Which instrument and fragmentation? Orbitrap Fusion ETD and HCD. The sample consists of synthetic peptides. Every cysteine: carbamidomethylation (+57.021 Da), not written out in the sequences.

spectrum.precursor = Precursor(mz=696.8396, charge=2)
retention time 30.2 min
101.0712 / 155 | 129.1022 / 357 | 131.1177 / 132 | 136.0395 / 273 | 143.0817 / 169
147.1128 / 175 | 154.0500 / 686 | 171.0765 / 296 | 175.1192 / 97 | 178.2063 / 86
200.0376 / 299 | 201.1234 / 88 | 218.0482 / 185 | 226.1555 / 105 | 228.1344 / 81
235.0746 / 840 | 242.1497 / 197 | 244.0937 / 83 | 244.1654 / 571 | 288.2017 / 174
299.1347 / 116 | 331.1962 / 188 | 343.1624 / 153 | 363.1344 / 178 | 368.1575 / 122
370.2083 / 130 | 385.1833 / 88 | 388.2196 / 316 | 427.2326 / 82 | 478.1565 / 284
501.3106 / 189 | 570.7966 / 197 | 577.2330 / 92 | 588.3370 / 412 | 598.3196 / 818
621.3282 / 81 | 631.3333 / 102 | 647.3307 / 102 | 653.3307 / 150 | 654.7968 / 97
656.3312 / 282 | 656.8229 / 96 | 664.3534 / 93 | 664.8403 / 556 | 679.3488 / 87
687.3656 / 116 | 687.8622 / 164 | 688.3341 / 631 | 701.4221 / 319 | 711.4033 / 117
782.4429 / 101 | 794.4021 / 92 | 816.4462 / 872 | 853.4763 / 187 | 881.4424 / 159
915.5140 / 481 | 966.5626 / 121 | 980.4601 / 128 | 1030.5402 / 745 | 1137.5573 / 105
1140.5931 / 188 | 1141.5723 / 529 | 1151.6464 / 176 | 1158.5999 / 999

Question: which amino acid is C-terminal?
K = lysine.

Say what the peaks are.
m/z 147.1128: y1
m/z 244.1654: y2
m/z 331.1962: y3
m/z 388.2196: y4
m/z 501.3106: y5
m/z 588.3370: y6
m/z 701.4221: y7
m/z 816.4462: y8
m/z 915.5140: y9
m/z 1030.5402: y10
m/z 1158.5999: y11
m/z 653.3307: y12(2+)
m/z 235.0746: b2
m/z 363.1344: b3
m/z 478.1565: b4
m/z 577.2330: b5
m/z 129.1022: y1-H2O
m/z 226.1555: y2-H2O
m/z 370.2083: y4-H2O
m/z 1140.5931: y11-H2O
m/z 1141.5723: y11-NH3
m/z 570.7966: y11-H2O(2+)
m/z 621.3282: y12-CH4SO(2+)
m/z 171.0765: b2-CH4SO
m/z 299.1347: b3-CH4SO
m/z 664.8403: parent-CH4SO(2+)
m/z 688.3341: parent-NH3(2+)
m/z 201.1234: internal LS
m/z 244.0937: internal QD
m/z 343.1624: internal QDV
m/z 101.0712: Q immonium

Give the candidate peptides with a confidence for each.
1. SM[+15.9949]QDVDLSLGSPK [very high, 99%]

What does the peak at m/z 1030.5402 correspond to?
m/z: 1030.5402 | Ion: y10 | Description: the last 10 residues (DVDLSLGSPK), charge 1+